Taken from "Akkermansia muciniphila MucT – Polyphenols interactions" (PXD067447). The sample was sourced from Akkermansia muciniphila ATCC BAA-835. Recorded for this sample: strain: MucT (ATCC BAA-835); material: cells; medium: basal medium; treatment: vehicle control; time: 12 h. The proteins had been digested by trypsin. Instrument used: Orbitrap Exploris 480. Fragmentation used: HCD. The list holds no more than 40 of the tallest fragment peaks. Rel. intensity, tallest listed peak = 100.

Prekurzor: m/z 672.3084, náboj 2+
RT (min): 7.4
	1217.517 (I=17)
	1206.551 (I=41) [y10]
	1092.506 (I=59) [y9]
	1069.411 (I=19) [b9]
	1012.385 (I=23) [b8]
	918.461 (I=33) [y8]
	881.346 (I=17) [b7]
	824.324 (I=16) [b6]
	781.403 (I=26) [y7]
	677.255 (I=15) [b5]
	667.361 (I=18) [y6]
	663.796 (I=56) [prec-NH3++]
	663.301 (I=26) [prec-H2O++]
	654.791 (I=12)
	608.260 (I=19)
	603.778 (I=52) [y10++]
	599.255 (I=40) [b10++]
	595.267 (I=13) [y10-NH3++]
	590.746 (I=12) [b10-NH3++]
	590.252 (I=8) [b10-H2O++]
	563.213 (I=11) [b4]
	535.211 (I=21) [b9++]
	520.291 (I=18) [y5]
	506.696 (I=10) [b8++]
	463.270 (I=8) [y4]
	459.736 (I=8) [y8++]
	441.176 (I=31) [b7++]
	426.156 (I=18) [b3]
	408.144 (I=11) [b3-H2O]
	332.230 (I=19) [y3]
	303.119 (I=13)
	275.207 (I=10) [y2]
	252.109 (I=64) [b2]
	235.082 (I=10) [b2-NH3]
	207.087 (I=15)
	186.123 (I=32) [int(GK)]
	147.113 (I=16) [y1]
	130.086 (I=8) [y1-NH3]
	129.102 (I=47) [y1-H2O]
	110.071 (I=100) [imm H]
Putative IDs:
- HNC[Propionamide]HNFGMGKK (90%)
PTMs: propionamide on C3; Error: -0.0 ppm; Matched intensity: 92%; Bonds covered: 10 of 10; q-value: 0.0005; Protein: Carboxyl transferase (Amuc_0201, B2UM96)